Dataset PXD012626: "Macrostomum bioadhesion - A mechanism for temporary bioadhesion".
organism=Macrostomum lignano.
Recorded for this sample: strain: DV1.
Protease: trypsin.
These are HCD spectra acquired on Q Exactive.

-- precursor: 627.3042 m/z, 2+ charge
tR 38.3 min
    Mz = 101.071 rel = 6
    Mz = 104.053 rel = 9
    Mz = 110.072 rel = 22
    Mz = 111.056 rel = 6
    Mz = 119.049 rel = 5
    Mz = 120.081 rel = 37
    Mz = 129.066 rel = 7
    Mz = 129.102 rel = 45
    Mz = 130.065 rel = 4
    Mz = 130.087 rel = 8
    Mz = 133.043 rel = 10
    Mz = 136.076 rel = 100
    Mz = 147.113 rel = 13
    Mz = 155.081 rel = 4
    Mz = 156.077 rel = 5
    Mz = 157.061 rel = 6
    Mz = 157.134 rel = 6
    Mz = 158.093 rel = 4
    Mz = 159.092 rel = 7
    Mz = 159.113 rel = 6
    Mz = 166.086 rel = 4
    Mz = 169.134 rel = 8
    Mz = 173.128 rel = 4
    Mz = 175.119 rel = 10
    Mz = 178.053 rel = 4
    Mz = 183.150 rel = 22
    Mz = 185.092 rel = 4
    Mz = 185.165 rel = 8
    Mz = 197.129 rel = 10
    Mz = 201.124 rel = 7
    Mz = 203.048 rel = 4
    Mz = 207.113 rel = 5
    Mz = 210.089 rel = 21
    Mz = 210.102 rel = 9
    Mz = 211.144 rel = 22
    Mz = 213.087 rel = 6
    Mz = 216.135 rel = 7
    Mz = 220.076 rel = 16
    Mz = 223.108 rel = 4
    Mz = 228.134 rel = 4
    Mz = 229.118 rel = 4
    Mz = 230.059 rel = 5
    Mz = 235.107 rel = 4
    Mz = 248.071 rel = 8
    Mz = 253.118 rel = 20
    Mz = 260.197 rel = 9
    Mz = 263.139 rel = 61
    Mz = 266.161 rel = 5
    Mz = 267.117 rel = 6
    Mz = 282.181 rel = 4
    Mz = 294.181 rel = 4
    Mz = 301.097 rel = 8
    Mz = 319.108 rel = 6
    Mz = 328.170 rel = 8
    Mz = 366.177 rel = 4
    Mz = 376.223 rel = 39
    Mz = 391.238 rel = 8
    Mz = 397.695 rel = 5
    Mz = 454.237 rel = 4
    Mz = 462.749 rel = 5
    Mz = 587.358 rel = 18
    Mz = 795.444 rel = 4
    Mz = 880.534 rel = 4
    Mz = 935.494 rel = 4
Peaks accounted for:
104.053  immonium M
120.081  immonium F
129.102  y(1)-H2O
130.087  y(1)-NH3
133.043  a(1)
147.113  y(1)
220.076  a(2)
230.059  b(2)-H2O
248.071  b(2)
260.197  y(2)
294.181  y(5)++
301.097  b(3)-H2O
319.108  b(3)
328.170  internal-PVM
391.238  y(3)
587.358  y(5)
935.494  y(8)
Peptide call: C(+57.02)SANSFPVMLK, probability 99%
Modifications: carbamidomethylation on C1
Calculated mass: 1252.5944 Da
Backbone bonds with an ion: 6 of 10
Termini: one end was not made by the enzyme